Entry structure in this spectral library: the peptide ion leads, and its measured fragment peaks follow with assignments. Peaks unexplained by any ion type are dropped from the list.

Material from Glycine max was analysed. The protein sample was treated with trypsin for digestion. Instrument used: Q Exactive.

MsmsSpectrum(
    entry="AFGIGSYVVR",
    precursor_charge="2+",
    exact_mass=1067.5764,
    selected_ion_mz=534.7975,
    MZ=[120.081,191.118,86.097,680.373,850.479,219.112,175.119,276.134,143.118,136.076,290.113,257.161,308.123,623.353,793.458,171.113,158.092,407.191,205.097,274.187,662.360,373.256,228.134,112.088,356.229,251.102],
    rel=[1.00,0.63,0.58,0.45,0.29,0.28,0.24,0.23,0.20,0.15,0.08,0.07,0.06,0.06,0.06,0.06,0.05,0.04,0.03,0.03,0.03,0.03,0.02,0.02,0.02,0.01],
    ion=["immonium F","a2","immonium L/I","y6","y8","b2","y1","b3","internal GI-CO","immonium Y","internal GSY-H2O","y2-NH3","internal GSY","y5","y7","internal GI","y1-NH3","internal GSYV","internal FG","y2","y6-H2O","y3","internal GIG","immonium R-NH3","y3-NH3","internal SY"]
)
Reliability: very high, 99%

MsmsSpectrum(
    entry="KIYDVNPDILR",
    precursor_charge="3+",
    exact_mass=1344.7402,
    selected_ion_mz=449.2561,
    MZ=[520.277,136.076,310.176,392.181,601.335,502.266,473.240,260.641,367.198,175.119,101.108],
    rel=[1.00,0.39,0.33,0.23,0.17,0.14,0.13,0.06,0.05,0.04,0.04],
    ion=["b4","immonium Y","b5++","internal IYD","b5-H2O","b4-H2O","b8++","b4++","b6++","y1","a1"]
)
Reliability: high, 95%